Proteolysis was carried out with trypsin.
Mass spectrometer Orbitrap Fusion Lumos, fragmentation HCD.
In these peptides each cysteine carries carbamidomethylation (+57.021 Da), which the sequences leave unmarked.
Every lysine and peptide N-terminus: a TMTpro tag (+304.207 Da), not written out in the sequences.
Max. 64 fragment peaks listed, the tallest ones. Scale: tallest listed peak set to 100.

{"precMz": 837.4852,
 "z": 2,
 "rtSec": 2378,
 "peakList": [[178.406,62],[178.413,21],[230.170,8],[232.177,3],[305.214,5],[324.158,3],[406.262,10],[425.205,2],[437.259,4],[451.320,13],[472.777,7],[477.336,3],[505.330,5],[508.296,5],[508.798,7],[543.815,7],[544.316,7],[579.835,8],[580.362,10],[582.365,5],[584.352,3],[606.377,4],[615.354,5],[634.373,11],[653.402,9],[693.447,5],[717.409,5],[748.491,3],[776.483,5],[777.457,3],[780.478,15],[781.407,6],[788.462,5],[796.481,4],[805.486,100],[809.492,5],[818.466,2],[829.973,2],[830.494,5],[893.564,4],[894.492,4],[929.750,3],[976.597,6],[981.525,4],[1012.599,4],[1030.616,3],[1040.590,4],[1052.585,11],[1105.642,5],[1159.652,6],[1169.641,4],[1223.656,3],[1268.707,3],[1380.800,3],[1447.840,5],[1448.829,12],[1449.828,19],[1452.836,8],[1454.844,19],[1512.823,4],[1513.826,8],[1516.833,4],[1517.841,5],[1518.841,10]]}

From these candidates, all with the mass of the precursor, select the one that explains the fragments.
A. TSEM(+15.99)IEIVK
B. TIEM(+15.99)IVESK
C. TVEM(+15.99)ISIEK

C: TVEM(+15.99)ISIEK.

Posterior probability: 99%
Assignments: [(305.214, "cleaved tag"), (406.262, "b1"), (451.320, "y1"), (477.336, "a2"), (505.330, "b2"), (580.362, "y2"), (606.377, "a3"), (634.373, "b3"), (693.447, "y3"), (717.409, "b4-CH4SO"), (780.478, "y4"), (781.407, "b4"), (805.486, "precursor-CH4SO^2"), (830.494, "b5-CH4SO"), (893.564, "y5"), (894.492, "b5"), (976.597, "y6-CH4SO"), (981.525, "b6"), (1030.616, "b7-CH4SO"), (1040.590, "y6"), (1105.642, "y7-CH4SO"), (1159.652, "b8-CH4SO"), (1169.641, "y7"), (1223.656, "b8"), (1268.707, "y8")]